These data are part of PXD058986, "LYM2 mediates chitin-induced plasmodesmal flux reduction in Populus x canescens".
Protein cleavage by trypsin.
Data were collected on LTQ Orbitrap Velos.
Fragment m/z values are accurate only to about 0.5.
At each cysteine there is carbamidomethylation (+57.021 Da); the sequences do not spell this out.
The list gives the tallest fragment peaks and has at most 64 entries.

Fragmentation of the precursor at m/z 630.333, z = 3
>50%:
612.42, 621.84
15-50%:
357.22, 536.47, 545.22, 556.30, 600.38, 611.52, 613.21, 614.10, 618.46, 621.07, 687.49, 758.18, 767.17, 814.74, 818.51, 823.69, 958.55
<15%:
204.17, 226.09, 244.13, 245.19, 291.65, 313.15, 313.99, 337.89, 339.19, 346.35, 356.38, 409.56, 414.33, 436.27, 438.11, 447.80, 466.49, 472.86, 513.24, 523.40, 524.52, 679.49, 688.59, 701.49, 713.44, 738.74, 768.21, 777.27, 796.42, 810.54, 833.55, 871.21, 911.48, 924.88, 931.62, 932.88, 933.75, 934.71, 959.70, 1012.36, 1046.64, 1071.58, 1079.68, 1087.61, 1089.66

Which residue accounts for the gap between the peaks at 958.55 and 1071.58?
Gap: 113.03 | Match: leucine or isoleucine (L/I) | Residue mass: 113.08

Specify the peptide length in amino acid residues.
Length: 17 residues.

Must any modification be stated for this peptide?
No modifications to list.

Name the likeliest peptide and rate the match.
TQHLDLSYIMSSVGLPK - 0.99

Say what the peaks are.
226.09: y_2-H2O, 244.13: y_2, 357.22: y_3, 409.56: y_8 2+, 414.33: y_4, 466.49: y_9 2+, 513.24: y_5, 536.47: b_9 2+, 600.38: y_6, 687.49: y_7, 738.74: b_13 2+, 758.18: b_14-H2O 2+, 767.17: b_14 2+, 777.27: b_7-H2O, 818.51: y_8, 823.69: b_15 2+, 931.62: y_9, 958.55: b_8, 959.70: b_8 M+1, 1071.58: b_9

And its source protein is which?
Uncharacterized protein (POPTR_006G038400v4, A0ACC0SS37, Populus trichocarpa), residues 1318 to 1334 (shared; other genes: 3).

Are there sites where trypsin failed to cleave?
No site was missed.

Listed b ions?
b8, b9, b13, b14 and b15.